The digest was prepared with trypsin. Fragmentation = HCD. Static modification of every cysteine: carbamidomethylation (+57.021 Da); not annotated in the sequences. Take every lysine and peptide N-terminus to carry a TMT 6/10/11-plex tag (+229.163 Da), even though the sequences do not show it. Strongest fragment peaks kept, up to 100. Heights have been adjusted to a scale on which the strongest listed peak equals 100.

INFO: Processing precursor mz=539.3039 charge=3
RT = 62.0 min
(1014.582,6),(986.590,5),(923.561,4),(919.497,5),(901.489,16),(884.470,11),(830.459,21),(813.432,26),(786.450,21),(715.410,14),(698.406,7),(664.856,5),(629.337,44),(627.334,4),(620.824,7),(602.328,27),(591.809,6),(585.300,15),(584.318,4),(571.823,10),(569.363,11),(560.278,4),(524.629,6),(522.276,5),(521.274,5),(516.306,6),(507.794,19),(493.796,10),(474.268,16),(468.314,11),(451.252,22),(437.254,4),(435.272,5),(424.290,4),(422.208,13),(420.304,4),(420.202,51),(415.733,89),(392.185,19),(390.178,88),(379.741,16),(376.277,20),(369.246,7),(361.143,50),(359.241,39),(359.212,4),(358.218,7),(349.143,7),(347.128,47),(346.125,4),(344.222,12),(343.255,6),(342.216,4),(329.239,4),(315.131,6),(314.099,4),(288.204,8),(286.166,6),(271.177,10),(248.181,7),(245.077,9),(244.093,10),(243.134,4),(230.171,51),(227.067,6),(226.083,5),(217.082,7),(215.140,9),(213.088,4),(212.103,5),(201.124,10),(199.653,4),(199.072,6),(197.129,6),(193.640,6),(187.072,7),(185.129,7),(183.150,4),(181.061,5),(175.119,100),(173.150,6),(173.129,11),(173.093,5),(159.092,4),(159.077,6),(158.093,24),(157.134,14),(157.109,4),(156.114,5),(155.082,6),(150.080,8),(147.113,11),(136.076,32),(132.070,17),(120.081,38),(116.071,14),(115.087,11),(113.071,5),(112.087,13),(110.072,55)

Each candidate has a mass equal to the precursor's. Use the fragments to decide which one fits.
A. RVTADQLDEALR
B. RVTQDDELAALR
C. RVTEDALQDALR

RVTEDALQDALR, listed as C.

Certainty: firm
Fragment annotation: {"112.087": "Imm-R-NH3", "157.109": "y1-H2O", "157.134": "int. AL-CO", "158.093": "y1-NH3", "159.077": "int. DA-CO", "173.129": "int. VT-CO", "175.119": "y1", "185.129": "int. AL", "187.072": "int. DA", "193.640": "b1(2+)", "201.124": "int. VT", "217.082": "int. ED-CO", "227.067": "int. ED-H2O", "230.171": "whole tag", "244.093": "int. QD", "245.077": "int. ED", "271.177": "y2-NH3", "288.204": "y2", "315.131": "int. QDA", "342.216": "y3-NH3", "346.125": "int. TED", "358.218": "b4(2+)", "359.241": "y3", "415.733": "b5(2+)", "451.252": "b6(2+)", "468.314": "b2-NH3", "474.268": "y4", "507.794": "b7(2+)", "569.363": "b3-NH3", "571.823": "b8(2+)", "584.318": "y5-H2O", "585.300": "y5-NH3", "602.328": "y5", "620.824": "b9-NH3(2+)", "629.337": "b9(2+)", "664.856": "b10(2+)", "698.406": "b4-NH3", "715.410": "y6", "786.450": "y7", "813.432": "b5-NH3", "830.459": "b5", "884.470": "b6-NH3", "901.489": "b6", "986.590": "a7", "1014.582": "b7"}